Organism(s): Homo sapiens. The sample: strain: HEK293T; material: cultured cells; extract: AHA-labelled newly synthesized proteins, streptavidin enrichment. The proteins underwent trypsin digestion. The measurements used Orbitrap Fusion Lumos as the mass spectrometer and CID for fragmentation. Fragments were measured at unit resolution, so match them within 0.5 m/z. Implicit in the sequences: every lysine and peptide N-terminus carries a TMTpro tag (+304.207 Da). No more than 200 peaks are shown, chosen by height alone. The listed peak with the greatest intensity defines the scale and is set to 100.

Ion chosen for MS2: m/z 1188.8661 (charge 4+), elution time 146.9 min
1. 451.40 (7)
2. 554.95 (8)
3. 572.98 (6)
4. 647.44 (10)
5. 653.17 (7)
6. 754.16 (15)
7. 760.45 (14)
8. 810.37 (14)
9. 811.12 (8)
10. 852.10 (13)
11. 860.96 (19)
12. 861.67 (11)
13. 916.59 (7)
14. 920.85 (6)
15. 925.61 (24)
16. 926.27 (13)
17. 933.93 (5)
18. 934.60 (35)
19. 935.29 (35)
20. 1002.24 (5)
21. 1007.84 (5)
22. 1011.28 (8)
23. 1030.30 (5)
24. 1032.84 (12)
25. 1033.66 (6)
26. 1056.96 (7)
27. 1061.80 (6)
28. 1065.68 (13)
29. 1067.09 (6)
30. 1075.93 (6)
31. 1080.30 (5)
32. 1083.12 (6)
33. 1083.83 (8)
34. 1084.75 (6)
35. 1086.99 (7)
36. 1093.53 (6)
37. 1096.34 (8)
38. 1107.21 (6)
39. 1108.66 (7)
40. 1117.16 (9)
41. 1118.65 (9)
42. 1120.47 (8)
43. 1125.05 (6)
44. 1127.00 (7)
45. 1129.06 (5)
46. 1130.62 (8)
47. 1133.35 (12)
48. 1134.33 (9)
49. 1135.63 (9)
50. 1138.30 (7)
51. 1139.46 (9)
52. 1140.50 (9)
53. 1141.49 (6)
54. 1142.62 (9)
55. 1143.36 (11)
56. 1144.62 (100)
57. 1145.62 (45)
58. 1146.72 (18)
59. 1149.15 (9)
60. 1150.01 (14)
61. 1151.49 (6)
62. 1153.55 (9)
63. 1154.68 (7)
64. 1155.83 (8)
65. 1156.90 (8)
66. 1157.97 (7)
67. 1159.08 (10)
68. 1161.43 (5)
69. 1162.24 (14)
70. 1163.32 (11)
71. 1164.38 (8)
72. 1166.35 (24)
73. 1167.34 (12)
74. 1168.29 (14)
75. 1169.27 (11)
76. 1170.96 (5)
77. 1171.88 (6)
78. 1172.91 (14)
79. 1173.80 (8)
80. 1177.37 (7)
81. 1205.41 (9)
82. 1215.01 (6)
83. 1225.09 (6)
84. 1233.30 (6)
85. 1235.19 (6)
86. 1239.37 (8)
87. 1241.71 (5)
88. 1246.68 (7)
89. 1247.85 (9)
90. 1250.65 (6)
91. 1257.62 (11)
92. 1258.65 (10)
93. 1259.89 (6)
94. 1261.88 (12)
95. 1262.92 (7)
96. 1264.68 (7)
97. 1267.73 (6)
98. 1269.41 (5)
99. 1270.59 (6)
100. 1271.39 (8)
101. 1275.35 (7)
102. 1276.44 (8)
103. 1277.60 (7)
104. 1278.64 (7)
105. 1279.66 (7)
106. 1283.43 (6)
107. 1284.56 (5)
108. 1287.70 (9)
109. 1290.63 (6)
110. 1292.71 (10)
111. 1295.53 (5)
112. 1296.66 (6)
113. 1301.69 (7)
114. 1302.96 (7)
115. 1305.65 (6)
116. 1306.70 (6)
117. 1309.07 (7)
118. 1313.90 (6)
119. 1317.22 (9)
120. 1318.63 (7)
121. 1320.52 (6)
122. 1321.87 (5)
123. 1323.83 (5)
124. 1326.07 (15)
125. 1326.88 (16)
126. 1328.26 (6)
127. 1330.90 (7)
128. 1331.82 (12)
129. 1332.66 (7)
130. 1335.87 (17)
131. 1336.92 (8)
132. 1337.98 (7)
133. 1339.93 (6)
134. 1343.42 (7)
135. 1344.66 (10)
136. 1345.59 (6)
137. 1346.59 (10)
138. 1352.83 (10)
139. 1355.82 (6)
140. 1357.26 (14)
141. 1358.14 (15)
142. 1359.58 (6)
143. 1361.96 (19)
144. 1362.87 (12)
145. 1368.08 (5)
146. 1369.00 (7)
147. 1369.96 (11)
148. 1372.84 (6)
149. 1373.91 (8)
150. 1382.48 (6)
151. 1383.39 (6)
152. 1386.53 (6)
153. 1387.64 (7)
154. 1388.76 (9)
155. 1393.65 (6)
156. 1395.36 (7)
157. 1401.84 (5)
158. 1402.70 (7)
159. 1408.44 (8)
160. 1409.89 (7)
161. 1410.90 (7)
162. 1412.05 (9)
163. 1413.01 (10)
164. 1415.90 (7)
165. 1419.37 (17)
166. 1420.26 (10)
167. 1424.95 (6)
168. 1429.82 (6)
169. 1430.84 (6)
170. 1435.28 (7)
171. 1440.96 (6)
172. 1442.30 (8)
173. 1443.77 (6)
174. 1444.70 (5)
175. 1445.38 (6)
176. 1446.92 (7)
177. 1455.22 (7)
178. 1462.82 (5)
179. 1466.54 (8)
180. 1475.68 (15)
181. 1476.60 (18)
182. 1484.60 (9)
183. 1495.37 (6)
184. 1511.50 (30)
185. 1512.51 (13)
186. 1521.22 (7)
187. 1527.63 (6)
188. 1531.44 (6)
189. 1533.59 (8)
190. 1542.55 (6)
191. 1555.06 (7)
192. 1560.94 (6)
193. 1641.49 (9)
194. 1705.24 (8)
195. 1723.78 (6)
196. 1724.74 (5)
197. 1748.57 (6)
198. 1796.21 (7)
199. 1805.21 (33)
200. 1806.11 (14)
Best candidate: IKEEPVSDITFPVSEELEADLASGDQSLPMGVLGAQSER (almost certain)
Molecular formula: C194[13C]14H337N47[15N]4O72S | Theoretical neutral mass: 4751.4348 Da | Bonds covered: 17 of 38 | Organism: Homo sapiens | Observed mass: 4751.435 Da | Stretches of unproven order: I1-E4, P5-D8, I9-T10, P12-V13, S14-E16, E18-A19, S23-Q26, P29-M30, G31-V32, G34-R39
Explained peaks: 554.95 (b4++), 647.44 (y6), 754.16 (b8++), 760.45 (y7), 860.96 (b10++), 916.59 (y9), 934.60 (b11++), 1032.84 (b13++), 1108.66 (b4), 1144.62 (y11), 1145.62 (y11 M+1), 1172.91 (y23++), 1205.41 (b16++), 1257.62 (y12), 1258.65 (y12 M+1), 1261.88 (b17++), 1287.70 (b6-NH3), 1344.66 (y13), 1345.59 (y13 M+1), 1352.83 (b19-H2O++), 1361.96 (b19++), 1373.91 (b7-H2O), 1419.37 (b20++), 1475.68 (b21++), 1511.50 (b22++), 1805.21 (b28++)